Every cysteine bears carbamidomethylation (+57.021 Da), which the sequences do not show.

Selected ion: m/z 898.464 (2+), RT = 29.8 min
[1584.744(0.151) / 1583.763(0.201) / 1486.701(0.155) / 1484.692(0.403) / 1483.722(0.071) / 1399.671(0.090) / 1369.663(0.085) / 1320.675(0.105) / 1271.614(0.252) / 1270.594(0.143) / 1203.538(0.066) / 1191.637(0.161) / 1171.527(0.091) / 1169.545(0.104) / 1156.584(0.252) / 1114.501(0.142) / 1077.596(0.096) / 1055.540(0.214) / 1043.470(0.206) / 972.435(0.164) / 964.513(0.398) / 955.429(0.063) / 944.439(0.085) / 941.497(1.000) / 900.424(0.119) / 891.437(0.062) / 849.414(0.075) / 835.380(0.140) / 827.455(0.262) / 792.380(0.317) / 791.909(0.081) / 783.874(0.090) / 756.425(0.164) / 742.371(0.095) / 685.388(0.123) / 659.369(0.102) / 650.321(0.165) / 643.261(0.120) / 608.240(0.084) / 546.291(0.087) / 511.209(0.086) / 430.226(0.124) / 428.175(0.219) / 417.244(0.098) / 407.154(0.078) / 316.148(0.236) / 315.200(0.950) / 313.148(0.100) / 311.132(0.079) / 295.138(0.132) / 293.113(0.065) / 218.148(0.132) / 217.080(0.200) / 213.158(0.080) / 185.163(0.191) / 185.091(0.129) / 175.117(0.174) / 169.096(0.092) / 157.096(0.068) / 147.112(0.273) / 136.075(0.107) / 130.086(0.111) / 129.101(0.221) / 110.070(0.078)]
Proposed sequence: VLPSQDTNPNALELER
Estimated confidence: 99%
Modifications: none | Matched intensity: 35% | Bonds covered: 10 of 15 | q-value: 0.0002 | Order not shown by the fragments: V1-L2, P9-A11, L12-E13, L14-E15
Explained peaks:
[1584.744(0.151) (unassigned) / 1583.763(0.201) (y14) / 1486.701(0.155) (y13) / 1484.692(0.403) (unassigned) / 1483.722(0.071) (unassigned) / 1399.671(0.090) (y12) / 1369.663(0.085) (unassigned) / 1320.675(0.105) (unassigned) / 1271.614(0.252) (y11) / 1270.594(0.143) (unassigned) / 1203.538(0.066) (unassigned) / 1191.637(0.161) (unassigned) / 1171.527(0.091) (unassigned) / 1169.545(0.104) (unassigned) / 1156.584(0.252) (y10) / 1114.501(0.142) (unassigned) / 1077.596(0.096) (unassigned) / 1055.540(0.214) (y9) / 1043.470(0.206) (unassigned) / 972.435(0.164) (unassigned) / 964.513(0.398) (unassigned) / 955.429(0.063) (unassigned) / 944.439(0.085) (unassigned) / 941.497(1.000) (y8) / 900.424(0.119) (unassigned) / 891.437(0.062) (unassigned) / 849.414(0.075) (unassigned) / 835.380(0.140) (unassigned) / 827.455(0.262) (unassigned) / 792.380(0.317) (y14++) / 791.909(0.081) (unassigned) / 783.874(0.090) (y14-NH3++) / 756.425(0.164) (unassigned) / 742.371(0.095) (unassigned) / 685.388(0.123) (unassigned) / 659.369(0.102) (y5) / 650.321(0.165) (unassigned) / 643.261(0.120) (internal-PSQDTN) / 608.240(0.084) (unassigned) / 546.291(0.087) (unassigned) / 511.209(0.086) (unassigned) / 430.226(0.124) (unassigned) / 428.175(0.219) (internal-PSQD) / 417.244(0.098) (y3) / 407.154(0.078) (unassigned) / 316.148(0.236) (unassigned) / 315.200(0.950) (unassigned) / 313.148(0.100) (internal-PSQ) / 311.132(0.079) (unassigned) / 295.138(0.132) (internal-PSQ-H2O) / 293.113(0.065) (unassigned) / 218.148(0.132) (unassigned) / 217.080(0.200) (unassigned) / 213.158(0.080) (b2) / 185.163(0.191) (a2) / 185.091(0.129) (unassigned) / 175.117(0.174) (y1) / 169.096(0.092) (unassigned) / 157.096(0.068) (unassigned) / 147.112(0.273) (unassigned) / 136.075(0.107) (unassigned) / 130.086(0.111) (unassigned) / 129.101(0.221) (unassigned) / 110.070(0.078) (unassigned)]

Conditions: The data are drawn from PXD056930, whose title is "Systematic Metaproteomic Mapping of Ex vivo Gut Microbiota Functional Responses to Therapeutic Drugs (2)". The sample: organism: human gut metagenome; material: feces (ex vivo cultured gut microbiota). The proteins underwent trypsin digestion. Setup: Orbitrap Exploris 480, HCD.